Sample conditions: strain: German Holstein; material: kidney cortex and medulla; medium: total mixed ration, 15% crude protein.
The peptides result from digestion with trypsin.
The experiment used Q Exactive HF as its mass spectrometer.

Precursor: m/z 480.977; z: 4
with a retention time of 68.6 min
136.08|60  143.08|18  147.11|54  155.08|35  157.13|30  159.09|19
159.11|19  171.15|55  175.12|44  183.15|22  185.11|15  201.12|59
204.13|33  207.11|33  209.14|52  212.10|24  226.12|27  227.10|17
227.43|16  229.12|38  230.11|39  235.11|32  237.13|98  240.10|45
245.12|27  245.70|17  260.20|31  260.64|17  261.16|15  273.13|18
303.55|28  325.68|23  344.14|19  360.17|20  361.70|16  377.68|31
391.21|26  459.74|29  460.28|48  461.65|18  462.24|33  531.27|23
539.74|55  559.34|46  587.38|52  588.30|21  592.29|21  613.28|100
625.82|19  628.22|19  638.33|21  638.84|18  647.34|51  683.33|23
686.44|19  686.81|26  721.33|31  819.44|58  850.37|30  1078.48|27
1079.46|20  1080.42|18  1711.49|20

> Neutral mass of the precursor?
1919.879 Da, the result of (m/z minus 1.00728) times 4.

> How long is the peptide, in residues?
Its length is 16 residues.

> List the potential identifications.
#1 HVPGASFFDIEEC[+71.0371]RDK: very strong, 99%

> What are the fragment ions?
613.28 -> y9(2+); 237.13 -> b2; 539.74 -> y8(2+); 147.11 -> y1; 209.14 -> a2; 462.24 -> b5; 721.33 -> y5; 850.37 -> y6; 1078.48 -> y8; 226.12 -> internal-PGA; 686.81 -> y10(2+); 391.21 -> b4; 531.27 -> b6-H2O; 592.29 -> y4

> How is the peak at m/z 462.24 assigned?
The peak at m/z 462.24 is the ion b5, which here means the first 5 residues (HVPGA), charge 1+.

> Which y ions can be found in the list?
y1, y4, y5, y6, y8, y9 and y10.